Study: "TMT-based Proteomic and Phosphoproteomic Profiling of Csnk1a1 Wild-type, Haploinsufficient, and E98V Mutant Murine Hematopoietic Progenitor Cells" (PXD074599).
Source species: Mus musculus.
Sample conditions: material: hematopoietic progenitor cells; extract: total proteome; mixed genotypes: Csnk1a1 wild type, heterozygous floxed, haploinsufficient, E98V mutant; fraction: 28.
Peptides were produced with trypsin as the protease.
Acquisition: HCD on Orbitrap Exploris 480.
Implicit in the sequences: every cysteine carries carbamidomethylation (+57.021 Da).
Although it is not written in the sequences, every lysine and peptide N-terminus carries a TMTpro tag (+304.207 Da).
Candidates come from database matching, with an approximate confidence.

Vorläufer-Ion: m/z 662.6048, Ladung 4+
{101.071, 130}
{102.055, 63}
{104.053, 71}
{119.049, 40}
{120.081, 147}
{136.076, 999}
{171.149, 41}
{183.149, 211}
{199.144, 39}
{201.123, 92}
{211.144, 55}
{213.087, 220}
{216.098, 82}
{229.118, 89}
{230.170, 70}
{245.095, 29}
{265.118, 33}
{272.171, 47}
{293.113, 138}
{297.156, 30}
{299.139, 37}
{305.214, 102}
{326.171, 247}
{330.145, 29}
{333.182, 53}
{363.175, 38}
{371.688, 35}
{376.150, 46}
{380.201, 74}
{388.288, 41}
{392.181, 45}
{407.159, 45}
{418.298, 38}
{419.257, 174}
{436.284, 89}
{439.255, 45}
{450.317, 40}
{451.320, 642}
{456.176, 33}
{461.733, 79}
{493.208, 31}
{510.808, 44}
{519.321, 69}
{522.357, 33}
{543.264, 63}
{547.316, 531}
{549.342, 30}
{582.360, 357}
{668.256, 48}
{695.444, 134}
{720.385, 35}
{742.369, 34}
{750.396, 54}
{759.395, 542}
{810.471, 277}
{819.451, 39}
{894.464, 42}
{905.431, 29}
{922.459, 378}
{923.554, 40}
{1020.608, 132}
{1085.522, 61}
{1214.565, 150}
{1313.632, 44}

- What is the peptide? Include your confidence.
  NQPDYYEVVSQPIDLMK - confident, 99%

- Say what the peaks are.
  101.071 = immonium Q, 102.055 = immonium E, 104.053 = immonium M, 136.076 = immonium Y, 171.149 = int VV-CO, 183.149 = int PI-CO, 199.144 = int VV, 201.123 = int EV-CO, 211.144 = int PI, 213.087 = int PD, 216.098 = int SQ, 229.118 = int EV, 265.118 = int YE-CO, 293.113 = int YE, 305.214 = tag ion, 326.171 = int PID, 376.150 = int PDY, 392.181 = int YEV, 419.257 = b1, 439.255 = int PIDL, 451.320 = y1, 456.176 = int YYE, 510.808 = y6^2, 519.321 = a2, 547.316 = b2, 582.360 = y2, 668.256 = int PDYYE, 695.444 = y3, 742.369 = b4-NH3, 759.395 = b4, 810.471 = y4, 894.464 = a5, 905.431 = b5-NH3, 922.459 = b5, 923.554 = y5, 1020.608 = y6, 1085.522 = b6, 1214.565 = b7, 1313.632 = b8

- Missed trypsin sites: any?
  No, none.

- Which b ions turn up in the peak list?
  b1, b2, b4, b5, b6, b7 and b8.